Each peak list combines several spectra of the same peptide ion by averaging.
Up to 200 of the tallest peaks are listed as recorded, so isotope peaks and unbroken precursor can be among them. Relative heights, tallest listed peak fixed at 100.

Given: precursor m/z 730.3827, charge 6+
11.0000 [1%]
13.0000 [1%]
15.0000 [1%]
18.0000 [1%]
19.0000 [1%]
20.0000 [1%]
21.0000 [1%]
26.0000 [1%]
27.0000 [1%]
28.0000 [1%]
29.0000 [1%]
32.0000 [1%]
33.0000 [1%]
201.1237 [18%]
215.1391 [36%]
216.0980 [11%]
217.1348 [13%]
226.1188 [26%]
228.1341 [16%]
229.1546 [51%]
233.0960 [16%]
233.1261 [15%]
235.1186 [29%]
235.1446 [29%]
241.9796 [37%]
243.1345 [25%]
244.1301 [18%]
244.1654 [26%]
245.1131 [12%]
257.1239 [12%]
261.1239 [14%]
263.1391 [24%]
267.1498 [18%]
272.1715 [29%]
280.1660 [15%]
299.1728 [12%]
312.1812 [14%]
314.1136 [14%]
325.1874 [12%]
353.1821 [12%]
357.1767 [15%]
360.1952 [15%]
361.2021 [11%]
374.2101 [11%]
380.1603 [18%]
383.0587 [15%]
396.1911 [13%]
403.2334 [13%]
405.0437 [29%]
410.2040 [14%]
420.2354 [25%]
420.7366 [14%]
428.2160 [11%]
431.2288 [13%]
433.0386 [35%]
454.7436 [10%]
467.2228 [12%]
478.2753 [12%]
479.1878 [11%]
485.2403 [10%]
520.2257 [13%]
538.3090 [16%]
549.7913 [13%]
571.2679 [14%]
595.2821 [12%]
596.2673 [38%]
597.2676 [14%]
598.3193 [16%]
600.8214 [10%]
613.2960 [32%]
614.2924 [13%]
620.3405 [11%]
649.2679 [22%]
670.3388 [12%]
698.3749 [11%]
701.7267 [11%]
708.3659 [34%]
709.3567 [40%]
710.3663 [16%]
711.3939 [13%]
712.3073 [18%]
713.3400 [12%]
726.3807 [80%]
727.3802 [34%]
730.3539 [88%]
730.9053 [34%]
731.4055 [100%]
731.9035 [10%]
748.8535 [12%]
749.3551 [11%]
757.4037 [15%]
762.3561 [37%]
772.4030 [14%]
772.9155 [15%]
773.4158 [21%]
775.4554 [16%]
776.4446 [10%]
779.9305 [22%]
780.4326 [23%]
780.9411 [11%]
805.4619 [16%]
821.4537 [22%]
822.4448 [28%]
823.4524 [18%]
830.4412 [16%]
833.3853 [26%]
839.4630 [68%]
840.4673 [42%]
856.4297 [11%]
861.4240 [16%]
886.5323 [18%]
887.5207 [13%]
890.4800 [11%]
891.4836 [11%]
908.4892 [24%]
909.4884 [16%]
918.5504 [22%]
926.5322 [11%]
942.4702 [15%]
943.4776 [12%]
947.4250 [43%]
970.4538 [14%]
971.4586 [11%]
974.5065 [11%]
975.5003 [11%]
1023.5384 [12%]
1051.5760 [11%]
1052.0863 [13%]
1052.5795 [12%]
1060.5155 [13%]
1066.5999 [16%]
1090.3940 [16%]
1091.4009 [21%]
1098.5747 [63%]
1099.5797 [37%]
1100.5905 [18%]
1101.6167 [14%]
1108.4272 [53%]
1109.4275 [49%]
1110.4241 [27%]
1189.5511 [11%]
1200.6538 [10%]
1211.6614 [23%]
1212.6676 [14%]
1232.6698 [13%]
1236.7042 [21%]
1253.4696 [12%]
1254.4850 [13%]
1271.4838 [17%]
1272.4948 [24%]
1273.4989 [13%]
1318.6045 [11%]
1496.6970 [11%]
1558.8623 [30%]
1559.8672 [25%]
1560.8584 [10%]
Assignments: 244.1654 (y2 +PK); 620.3405 (y5 +QTF); 757.4037 (y6 +H); 1098.5747 (y9 +PML); 549.7913 (y9^2); 1211.6614 (y10 +I); 1558.8623 (y13 +PHI); 779.9305 (y13^2); 1051.5760 (y18^2); 314.1136 (b3 +E(pyro)MA); 374.2101 (y3-17); 780.4326 (y13^2+i); 780.9411 (y13^2+2i); 1052.0863 (y18^2+i); 1052.5795 (y18^2+2i); 1099.5797 (y9+i); 1100.5905 (y9+2i); 1212.6676 (y10+i); 1559.8672 (y13+i); 1560.8584 (y13+2i)
Possible peptides: {"E(pyro)MASQQGETM(ox)SGPLHIGLIPTVGPYLLPHIIPMLHQTFPK": 0.55, "E(pyro)M(ox)ASQQGETMSGPLHIGLIPTVGPYLLPHIIPMLHQTFPK": 0.05}

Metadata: The sample derives from Escherichia coli. Fragmentation | HCD.